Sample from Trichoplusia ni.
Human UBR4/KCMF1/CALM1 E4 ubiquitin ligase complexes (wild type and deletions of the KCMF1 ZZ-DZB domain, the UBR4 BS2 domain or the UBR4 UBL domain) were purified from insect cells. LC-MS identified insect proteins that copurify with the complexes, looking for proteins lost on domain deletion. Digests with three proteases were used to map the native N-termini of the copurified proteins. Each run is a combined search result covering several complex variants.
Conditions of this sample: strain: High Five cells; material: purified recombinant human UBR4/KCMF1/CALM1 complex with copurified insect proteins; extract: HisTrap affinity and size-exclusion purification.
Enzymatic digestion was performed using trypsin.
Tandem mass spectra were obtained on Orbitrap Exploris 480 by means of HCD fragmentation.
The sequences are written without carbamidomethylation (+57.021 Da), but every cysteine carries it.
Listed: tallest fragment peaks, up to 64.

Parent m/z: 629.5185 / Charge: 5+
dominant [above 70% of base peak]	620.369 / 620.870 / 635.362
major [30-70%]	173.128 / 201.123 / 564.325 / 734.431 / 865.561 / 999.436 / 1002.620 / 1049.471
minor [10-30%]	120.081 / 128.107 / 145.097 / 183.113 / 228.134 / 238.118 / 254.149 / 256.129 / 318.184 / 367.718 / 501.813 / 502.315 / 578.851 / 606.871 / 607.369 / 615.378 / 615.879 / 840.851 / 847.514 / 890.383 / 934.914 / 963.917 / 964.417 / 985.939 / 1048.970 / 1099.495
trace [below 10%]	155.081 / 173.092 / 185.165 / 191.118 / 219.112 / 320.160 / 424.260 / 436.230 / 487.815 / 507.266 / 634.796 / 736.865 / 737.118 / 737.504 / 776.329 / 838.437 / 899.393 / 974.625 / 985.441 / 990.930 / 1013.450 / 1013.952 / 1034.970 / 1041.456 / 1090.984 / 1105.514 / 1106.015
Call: VTAFVPRDGCLN[Deamidated]HIEENDEVLVAGFGRK
Estimated confidence: favoured
Alternatives: VTAFVPRDGCLNHIEEN[Deamidated]DEVLVAGFGRK, outside chance
Precursor neutral mass: 3142.556 Da
Explained peaks under the best match: {"y6": 635.362, "y5": 564.325, "y7": 734.431, "a2": 173.128, "b2": 201.123, "y8": 847.514, "b2-H2O": 183.113, "b19 2+": 1099.495, "y6 2+": 318.184, "F immonium": 120.081, "y7 2+": 367.718, "b3-H2O": 254.149, "int VAG": 228.134, "y8 2+": 424.260, "b18 2+": 1034.970, "b19-NH3 2+": 1090.984, "y15 2+": 838.437, "int TAF": 320.160}